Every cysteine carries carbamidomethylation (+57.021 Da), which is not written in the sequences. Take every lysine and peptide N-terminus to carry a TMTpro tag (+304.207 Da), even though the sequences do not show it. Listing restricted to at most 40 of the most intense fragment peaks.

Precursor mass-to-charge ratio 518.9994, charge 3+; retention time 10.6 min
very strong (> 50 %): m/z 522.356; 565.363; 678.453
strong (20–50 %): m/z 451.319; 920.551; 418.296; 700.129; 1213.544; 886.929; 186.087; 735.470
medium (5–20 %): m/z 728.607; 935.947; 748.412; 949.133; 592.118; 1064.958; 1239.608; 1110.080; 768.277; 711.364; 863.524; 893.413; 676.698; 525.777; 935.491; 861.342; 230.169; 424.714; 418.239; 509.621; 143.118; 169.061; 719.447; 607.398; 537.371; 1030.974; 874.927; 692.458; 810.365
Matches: {"LFLGQGLAK": 0.99}
Calculated mass: 1553.9790 Da | Precursor mass error: -1.7 ppm | Cleavages seen: 8 of 8 | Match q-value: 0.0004 | Neutral mass: 1553.976 Da
Ions assigned:
m/z 186.087: internal GQ
m/z 418.296: b1+
m/z 451.319: y1+
m/z 522.356: y2+
m/z 537.371: a2+
m/z 565.363: b2+
m/z 678.453: b3+
m/z 692.458: y4+
m/z 735.470: b4+
m/z 863.524: b5+
m/z 920.551: b6+

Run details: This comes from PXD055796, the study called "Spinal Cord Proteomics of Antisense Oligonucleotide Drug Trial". Source species: Homo sapiens. Recorded for this sample: run type: fraction series; material: spinal cord tissue; extract: high-pH reversed-phase peptide fraction; fraction: 49. Proteolytic enzyme: trypsin. MS instrument: Orbitrap Astral | fragmentation: HCD.